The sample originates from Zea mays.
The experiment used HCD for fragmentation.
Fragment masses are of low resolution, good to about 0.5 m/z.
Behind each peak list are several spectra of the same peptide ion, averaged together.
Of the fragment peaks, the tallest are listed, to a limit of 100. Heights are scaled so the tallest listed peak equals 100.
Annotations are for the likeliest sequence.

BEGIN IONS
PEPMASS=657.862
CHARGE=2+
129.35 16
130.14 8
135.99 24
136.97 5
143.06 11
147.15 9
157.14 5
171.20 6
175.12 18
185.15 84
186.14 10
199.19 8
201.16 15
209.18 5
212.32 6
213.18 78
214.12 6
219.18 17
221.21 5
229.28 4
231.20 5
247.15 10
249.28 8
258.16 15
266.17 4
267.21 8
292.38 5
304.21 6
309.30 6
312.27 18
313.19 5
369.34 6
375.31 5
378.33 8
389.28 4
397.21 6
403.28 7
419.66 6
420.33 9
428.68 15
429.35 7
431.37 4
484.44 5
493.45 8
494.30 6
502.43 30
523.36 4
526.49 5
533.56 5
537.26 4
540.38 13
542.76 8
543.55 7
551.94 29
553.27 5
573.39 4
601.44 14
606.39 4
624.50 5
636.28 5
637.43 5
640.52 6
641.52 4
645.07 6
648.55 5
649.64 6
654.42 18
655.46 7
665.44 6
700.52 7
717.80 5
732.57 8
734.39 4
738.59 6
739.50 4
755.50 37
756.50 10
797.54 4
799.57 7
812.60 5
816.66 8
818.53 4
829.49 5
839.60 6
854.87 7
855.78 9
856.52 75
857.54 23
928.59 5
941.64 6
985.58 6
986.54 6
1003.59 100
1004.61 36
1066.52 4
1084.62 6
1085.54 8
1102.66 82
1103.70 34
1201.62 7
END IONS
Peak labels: 175.12 is y1 +R, 304.21 is y2 +E, 403.28 is y3 +V, 540.38 is y4 +H, 654.42 is y5 +N, 755.50 is y6 +T, 856.52 is y7 +T, 428.68 is y7^2, 1003.59 is y8 +F, 502.43 is y8^2, 1102.66 is y9 +V, 551.94 is y9^2, 1201.62 is y10 +V, 601.44 is y10^2, 213.18 is b2 +IV, 312.27 is b3 +V, 157.14 is y1-H2O, 523.36 is y4-NH3, 985.58 is y8-H2O, 1084.62 is y9-H2O, 1085.54 is y9-NH3, 185.15 is a2, 431.37 is a4, 655.46 is y5 iso1, 756.50 is y6 iso1, 857.54 is y7 iso1, 1004.61 is y8 iso1, 1103.70 is y9 iso1
Best candidate: IVVFTTNHVER, 99%
Mods: none; Intensity explained: 61%